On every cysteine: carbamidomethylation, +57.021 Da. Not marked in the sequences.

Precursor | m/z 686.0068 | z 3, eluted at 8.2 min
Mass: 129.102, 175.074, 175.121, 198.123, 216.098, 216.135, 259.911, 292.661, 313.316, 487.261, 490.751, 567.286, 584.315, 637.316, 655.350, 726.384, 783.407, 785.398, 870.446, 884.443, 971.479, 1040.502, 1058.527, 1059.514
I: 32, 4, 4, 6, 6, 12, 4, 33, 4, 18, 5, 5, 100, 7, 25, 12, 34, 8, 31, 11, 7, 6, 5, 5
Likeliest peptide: SKPSPNSSVSSQSGAAPPQSR
How sure: almost certain
Modifications: none; Elemental formula: C83H138N28O33; Theoretical neutral mass: 2054.9981 Da; Mass error: +0.2 ppm; Intensity explained: 85%; Residues whose order the peaks leave open: S1-K2, P3-V9, P18-S20
Assigned peaks:
175.12: y1
487.26: y4
584.32: y5
292.66: y5²⁺
655.35: y6
726.38: y7
783.41: y8
870.45: y9
216.14: b2
884.44: b9
971.48: b10
1058.53: b11
637.32: b13²⁺
567.29: y5-NH3
490.75: y10-H2O²⁺
198.12: b2-H2O
1040.50: b11-H2O
216.10: SQ internal

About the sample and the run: Digested with trypsin. The experiment used Q Exactive HF as its mass spectrometer.